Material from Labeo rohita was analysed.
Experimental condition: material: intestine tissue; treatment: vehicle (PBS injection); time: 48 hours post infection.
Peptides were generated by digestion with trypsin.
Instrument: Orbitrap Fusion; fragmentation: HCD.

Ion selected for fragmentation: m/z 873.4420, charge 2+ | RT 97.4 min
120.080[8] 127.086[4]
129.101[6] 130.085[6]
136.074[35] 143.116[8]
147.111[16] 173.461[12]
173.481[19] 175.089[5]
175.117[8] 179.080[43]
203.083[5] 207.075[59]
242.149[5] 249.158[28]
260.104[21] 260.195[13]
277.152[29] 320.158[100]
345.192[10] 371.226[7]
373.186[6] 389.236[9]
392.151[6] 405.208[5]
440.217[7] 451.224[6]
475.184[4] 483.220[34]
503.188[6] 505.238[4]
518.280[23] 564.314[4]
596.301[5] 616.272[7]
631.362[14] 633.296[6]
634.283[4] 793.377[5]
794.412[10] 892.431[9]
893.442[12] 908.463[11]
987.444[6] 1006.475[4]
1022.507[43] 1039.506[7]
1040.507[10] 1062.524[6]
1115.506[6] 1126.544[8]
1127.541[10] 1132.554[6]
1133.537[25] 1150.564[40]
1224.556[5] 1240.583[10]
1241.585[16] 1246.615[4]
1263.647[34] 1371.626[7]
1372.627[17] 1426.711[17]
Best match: [Carbamyl]-YLYLQNNYIEEIK (confidence 85%)
PTMs: carbamylation on the N-terminus; Chemical formula: C81H120N18O25; Calculated monoisotopic mass: 1744.8672 Da; Matched intensity: 69%; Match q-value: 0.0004; From protein: Lumican (ROHU_026584, A0A498ML95); Taxon: Labeo rohita; Observed mass: 1744.869 Da; Order not shown by the fragments: N7-Y8
Assignments: {"b2": 320.158, "b1": 207.075, "y8": 1022.507, "a1": 179.080, "y9": 1150.564, "imm Y": 136.074, "b3": 483.220, "y10": 1263.647, "internal LY": 277.152, "internal LY-28": 249.158, "y9-17": 1133.537, "y4": 518.280, "y11": 1426.711, "y1": 147.111, "y5": 631.362, "y2": 260.195, "y7": 908.463, "y3": 389.236, "y3-18": 371.226, "y9-18": 1132.554, "y1-17": 130.085, "internal NNY": 392.151, "b8": 1115.506, "y1-18": 129.101, "internal LQ": 242.149, "internal YLQ": 405.208, "b4": 596.301, "internal NNYI": 505.238, "y10-17": 1246.615}